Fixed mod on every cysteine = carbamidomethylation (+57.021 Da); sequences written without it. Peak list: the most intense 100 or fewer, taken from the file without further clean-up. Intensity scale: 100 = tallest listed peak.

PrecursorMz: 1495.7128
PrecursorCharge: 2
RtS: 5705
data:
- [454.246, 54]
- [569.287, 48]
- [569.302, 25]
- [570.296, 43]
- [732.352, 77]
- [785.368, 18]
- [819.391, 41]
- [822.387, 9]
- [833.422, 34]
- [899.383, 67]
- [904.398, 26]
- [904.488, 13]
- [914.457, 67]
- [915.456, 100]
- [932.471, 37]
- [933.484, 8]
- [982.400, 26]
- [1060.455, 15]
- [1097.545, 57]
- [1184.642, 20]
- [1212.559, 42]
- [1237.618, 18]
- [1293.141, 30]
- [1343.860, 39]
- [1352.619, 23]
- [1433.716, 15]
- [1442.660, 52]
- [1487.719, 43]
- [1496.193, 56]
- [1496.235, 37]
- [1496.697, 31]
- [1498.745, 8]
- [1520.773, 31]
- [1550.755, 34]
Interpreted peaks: 1060.455 = y9; 1442.660 = y13; 569.287 = b6; 732.352 = b7 +Y; 819.391 = b8 +S; 932.471 = b9 +I; 914.457 = b9-H2O; 915.456 = b9-NH3
Possible sequences:
1. [-17.0265]-QTVSGIYSIYPAGDIPVSVYCEM[+15.9949]ISGGK: weak

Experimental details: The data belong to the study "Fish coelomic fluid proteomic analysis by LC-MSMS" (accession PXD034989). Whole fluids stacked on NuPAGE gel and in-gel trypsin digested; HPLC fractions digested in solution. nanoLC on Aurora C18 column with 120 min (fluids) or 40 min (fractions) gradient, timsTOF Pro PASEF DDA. Peptides were produced with trypsin as the protease. Which instrument? timsTOF Pro.